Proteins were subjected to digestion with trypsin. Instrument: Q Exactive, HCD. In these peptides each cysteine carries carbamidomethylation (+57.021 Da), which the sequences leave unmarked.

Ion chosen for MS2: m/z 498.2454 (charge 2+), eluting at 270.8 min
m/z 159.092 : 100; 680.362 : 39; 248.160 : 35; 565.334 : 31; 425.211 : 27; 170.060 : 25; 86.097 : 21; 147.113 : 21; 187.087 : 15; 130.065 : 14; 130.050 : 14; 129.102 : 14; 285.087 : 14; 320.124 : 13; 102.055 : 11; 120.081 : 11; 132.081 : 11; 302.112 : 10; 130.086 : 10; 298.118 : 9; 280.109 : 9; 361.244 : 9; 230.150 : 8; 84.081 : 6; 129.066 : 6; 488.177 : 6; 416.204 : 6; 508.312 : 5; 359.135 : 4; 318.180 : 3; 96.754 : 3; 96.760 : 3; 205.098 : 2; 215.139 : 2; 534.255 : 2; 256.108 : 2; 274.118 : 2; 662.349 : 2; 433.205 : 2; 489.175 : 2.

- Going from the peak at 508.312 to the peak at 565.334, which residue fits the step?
  Measured gap 57.022 versus residue mass 57.021: a match to glycine (G).

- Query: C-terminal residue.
  The residue is lysine (K).

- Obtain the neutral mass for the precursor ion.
  It comes to 994.476 Da, via (m/z − 1.00728) × 2.

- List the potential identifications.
  [Acetyl]-SWDGFITK (99%)

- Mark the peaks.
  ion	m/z
imm W	159.092
y6+	680.362
y2+	248.160
y5+	565.334
y7-NH3++	425.211
imm L/I	86.097
y1+	147.113
b1+	130.050
y1-H2O+	129.102
int(DGF)	320.124
a1+	102.055
imm F	120.081
int(WD)	302.112
y1-NH3+	130.086
b2-H2O+	298.118
y3+	361.244
y2-H2O+	230.150
imm K-NH3	84.081
b4+	488.177
y4+	508.312
int(WDG)	359.135
int(GFI)	318.180
int(GF)	205.098
int(IT)	215.139
int(WD-CO)	274.118
y6-H2O+	662.349
int(DGFI)	433.205

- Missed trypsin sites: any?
  There are none.